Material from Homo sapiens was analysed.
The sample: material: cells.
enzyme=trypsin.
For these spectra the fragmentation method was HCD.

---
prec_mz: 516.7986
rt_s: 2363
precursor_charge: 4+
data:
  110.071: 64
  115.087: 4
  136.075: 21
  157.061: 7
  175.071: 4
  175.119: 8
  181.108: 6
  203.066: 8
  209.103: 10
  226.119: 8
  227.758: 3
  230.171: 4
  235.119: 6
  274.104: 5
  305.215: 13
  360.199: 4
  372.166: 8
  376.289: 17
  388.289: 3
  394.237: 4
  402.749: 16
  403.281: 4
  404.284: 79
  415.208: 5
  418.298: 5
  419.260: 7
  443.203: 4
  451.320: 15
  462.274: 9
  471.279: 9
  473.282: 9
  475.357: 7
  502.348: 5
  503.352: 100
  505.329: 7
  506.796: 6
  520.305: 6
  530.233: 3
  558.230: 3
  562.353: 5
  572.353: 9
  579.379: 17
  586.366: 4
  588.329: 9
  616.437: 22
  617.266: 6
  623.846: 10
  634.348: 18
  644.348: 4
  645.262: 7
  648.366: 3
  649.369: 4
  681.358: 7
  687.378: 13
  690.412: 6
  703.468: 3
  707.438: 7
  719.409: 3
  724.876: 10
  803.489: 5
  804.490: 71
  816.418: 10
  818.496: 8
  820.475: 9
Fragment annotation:
- 110.071: Imm-H
- 136.075: Imm-Y
- 175.071: int(SD-CO)
- 181.108: int(AH-CO)
- 203.066: int(SD)
- 209.103: int(AH)
- 226.119: int(PQ)
- 235.119: int(HP)
- 274.104: int(SDA)
- 305.215: whole tag
- 372.166: int(YAH)
- 376.289: a1
- 394.237: y4-NH3++
- 402.749: y4++
- 404.284: b1
- 443.203: int(AYAH)
- 451.320: y1
- 471.279: y5++
- 475.357: a2
- 503.352: b2
- 506.796: y6++
- 562.353: y2-NH3
- 579.379: y2
- 588.329: y7++
- 616.437: b3
- 623.846: y8++
- 681.358: y9++
- 690.412: y3-NH3
- 703.468: b4
- 707.438: y3
- 724.876: y10++
- 804.490: y4
- 818.496: b5
Top candidate: [+304.2071]-VVLSDAYAHPQQK[+304.2071]
Match confidence: 0.99
Next best: nothing close
Theoretical neutral mass: 2063.1661 Da; Precursor mass error: -0.4 ppm; Backbone bonds with an ion: 12 of 12; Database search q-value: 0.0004; From protein: Tumor necrosis factor receptor type 1-associated DEATH domain protein (TRADD, Q15628); Protein's organism: Homo sapiens; Observed mass: 2063.165 Da